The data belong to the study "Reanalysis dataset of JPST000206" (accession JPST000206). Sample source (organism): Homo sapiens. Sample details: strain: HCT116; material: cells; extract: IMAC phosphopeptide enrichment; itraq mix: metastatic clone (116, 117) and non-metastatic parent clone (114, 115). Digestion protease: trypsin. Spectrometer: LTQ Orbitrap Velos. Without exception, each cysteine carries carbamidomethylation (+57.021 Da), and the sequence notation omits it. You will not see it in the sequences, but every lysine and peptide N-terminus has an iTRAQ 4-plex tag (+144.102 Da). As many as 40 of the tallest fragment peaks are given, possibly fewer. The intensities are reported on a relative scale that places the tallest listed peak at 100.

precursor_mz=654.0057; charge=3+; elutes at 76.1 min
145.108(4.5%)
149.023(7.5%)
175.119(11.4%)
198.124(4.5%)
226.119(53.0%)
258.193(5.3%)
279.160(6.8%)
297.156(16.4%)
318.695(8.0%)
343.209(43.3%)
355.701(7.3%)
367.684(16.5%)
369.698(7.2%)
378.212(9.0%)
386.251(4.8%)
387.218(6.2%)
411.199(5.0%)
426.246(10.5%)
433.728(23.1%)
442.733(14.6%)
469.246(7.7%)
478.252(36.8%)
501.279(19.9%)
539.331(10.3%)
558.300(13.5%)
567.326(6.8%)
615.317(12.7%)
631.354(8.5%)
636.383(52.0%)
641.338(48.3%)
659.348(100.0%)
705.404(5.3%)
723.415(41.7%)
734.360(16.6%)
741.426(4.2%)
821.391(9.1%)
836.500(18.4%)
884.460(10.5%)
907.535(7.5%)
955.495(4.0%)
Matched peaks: y1 +R 175.119; y3 +PA 343.209; y6 +PLT[Phospho] 734.360; y6 2+ 367.684; y7 +S 821.391; y7 2+ 411.199; b1 +L 258.193; b2 +Q 386.251; b3 +D 501.279; b4 +G 558.300; b5 +T 659.348; b7 +PQ 884.460; b8 +A 955.495; y4-H3PO4 426.246; y5-H3PO4 539.331; y6-H3PO4 636.383; y6-H3PO4 2+ 318.695; y7-H3PO4 723.415; y8-H3PO4 836.500; y9-H3PO4 907.535; b5-H2O 641.338; a5 631.354; internal-PQ-CO 198.124; internal-PQ 226.119; internal-PQA 297.156; tag ion 145.108
Peptide call: LQDGTPQAALSPLT[Phospho]PAR (secure)
Calculated mass: 1958.9948 Da | Share of listed intensity explained: 78% | Cleavages seen: 11 of 16 | Protein's organism: Homo sapiens | Precursor neutral mass: 1958.995 Da